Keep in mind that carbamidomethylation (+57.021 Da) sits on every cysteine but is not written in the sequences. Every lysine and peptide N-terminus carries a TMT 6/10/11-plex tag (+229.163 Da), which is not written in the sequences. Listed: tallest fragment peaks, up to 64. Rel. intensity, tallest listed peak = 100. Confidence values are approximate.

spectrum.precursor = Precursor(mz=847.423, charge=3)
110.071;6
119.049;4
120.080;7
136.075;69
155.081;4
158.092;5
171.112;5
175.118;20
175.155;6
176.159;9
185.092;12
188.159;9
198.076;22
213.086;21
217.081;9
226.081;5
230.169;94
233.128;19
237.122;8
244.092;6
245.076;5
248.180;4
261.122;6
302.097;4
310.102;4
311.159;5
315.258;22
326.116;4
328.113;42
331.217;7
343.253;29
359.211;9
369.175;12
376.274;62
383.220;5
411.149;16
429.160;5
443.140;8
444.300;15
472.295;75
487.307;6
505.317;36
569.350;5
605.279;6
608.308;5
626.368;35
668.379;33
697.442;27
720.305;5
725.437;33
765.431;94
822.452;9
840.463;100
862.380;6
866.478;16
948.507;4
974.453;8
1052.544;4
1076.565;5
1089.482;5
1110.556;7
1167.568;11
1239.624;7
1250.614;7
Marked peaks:
| m/z | ion |
|---|---|
| 376.274 | y1 |
| 505.317 | y2 |
| 668.379 | y3 |
| 765.431 | y4 |
| 383.220 | y4++ |
| 866.478 | y5 |
| 343.253 | b1 |
| 472.295 | b2 |
| 569.350 | b3 |
| 626.368 | b4 |
| 725.437 | b5 |
| 840.463 | b6 |
| 1052.544 | b8 |
| 1167.568 | b9 |
| 487.307 | y2-H2O |
| 822.452 | b6-H2O |
| 1250.614 | b10-H2O |
| 315.258 | a1 |
| 444.300 | a2 |
| 697.442 | a5 |
| 155.081 | internal-PG |
| 185.092 | internal-DP-CO |
| 213.086 | internal-DP |
| 217.081 | internal-DT |
| 226.081 | internal-NE-H2O |
| 233.128 | internal-PY-CO |
| 244.092 | internal-NE |
| 261.122 | internal-PY |
| 328.113 | internal-DPD |
| 369.175 | internal-PGVD |
| 429.160 | internal-PDDT |
| 443.140 | internal-DPDD |
| 136.075 | immonium Y |
| 230.169 | cleaved tag |
What it could be:
* IEPGVDPDDTYNETPYEK (99%)
Modifications: only the fixed ones; Calculated monoisotopic mass: 2539.2372 Da; Share of listed intensity explained: 81%; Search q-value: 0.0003; Protein match: Aminopeptidase B (RNPEP, Q9H4A4); Location: 399-416; Observed mass: 2539.247 Da

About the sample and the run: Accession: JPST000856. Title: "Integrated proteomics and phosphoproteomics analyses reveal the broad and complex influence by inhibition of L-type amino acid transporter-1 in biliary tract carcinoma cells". Origin (species): Homo sapiens. Conditions of this sample: strain: KKU-213; material: biliary tract cancer cells; extract: whole proteome. The digest was prepared with trypsin. Spectra from Q Exactive.